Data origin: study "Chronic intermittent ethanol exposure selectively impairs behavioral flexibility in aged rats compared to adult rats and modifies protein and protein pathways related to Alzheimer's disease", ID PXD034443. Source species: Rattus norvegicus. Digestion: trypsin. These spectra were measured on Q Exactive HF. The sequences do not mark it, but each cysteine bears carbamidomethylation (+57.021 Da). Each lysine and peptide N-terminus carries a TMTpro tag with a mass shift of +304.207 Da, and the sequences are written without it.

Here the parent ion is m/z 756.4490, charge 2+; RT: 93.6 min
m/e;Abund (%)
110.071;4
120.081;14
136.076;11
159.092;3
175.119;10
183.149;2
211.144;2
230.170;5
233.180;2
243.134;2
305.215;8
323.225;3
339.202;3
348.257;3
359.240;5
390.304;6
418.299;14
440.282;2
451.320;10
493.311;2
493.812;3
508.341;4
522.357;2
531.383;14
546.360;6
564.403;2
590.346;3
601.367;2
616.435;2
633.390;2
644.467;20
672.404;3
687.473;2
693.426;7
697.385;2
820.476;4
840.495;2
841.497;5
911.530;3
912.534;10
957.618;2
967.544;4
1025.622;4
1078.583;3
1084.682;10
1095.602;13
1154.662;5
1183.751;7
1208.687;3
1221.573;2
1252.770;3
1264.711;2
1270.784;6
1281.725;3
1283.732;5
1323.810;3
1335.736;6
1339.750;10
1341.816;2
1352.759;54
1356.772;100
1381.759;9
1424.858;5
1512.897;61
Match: IQFFAIEIAR
Match confidence: high
Modifications: only the fixed ones | Monoisotopic mass: 1510.8832 Da | Precursor error: +0.1 ppm | Share of listed intensity explained: 15% | Backbone bonds with an ion: 7 of 9 | Stretches of unproven order: I6-E7, I8-A9
Peak identities: 120.081 Imm-F, 175.119 y1, 305.215 whole tag, 359.240 y3, 390.304 a1, 418.299 b1, 546.360 b2, 601.367 y5, 672.404 y6, 693.426 b3, 840.495 b4, 911.530 b5